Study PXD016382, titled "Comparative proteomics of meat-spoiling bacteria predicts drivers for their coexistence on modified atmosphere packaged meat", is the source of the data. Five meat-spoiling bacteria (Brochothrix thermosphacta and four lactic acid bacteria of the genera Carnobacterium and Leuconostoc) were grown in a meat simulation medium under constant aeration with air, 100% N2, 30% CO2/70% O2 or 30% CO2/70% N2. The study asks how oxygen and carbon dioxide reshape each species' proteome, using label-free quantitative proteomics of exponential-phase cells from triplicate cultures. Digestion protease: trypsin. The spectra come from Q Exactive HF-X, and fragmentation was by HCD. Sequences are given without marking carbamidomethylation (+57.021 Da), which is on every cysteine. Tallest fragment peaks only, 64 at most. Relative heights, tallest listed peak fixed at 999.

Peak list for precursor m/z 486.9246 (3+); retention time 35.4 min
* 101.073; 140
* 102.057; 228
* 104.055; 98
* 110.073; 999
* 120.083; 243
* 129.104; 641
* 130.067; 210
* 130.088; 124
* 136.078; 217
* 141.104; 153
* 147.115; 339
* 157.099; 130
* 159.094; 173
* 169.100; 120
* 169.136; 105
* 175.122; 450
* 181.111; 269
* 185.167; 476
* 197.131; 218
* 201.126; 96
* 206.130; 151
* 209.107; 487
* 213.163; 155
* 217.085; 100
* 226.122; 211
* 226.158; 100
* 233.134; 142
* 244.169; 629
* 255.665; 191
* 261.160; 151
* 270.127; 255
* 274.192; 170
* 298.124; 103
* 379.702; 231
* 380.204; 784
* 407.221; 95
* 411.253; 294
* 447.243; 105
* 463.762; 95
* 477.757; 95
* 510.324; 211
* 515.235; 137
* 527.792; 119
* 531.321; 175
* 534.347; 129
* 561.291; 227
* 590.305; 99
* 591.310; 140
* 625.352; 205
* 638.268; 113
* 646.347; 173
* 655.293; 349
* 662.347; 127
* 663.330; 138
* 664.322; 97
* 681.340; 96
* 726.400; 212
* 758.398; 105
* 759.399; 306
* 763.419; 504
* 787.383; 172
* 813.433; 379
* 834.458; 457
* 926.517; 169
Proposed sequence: VGTM[Oxidation]GALSTDVHVR [firm, 99%]
Mods: oxidation on M4
Theoretical neutral mass: 1457.7297 Da
Error: +15.3 ppm
Matched intensity: 32%
Cleavages seen: 10 of 13
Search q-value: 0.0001
Source protein: Purine nucleoside phosphorylase DeoD-type (deoD, A0A1D2K8X1)
Protein positions: 88-101
Species: Brochothrix thermosphacta
Residues whose order the peaks leave open: V1-G2, T3-M4, G5-A6
Fragment ions: y1 (175.122); y2 (274.192); y3 (411.253); y3++ (206.130); y4 (510.324); y4++ (255.665); y5 (625.352); y6 (726.400); y7 (813.433); y7++ (407.221); y8 (926.517); y8++ (463.762); y10++ (527.792); b2 (157.099); b6-H2O (515.235); a2 (129.104); M immonium (104.055); H immonium (110.073)